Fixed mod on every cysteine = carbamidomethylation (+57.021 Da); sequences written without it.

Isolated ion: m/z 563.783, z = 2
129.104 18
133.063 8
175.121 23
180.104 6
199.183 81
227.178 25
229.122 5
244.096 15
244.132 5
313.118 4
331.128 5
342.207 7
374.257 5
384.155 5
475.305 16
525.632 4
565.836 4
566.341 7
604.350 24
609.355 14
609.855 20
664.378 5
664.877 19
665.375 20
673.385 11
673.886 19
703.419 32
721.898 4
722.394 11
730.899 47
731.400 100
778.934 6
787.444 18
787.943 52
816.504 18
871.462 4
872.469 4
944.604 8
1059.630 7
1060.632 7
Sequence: LM(ox)EEFQVSK
Reliability: 60%
Precursor neutral mass: 1125.551 Da
Fragment assignments: none

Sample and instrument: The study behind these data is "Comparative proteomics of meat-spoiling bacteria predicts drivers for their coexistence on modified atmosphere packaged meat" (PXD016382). The sample: material: bacterial cells; medium: meat simulation medium; time: exponential growth phase. Digestion of the proteins employed trypsin. Instrument: Q Exactive HF-X, HCD.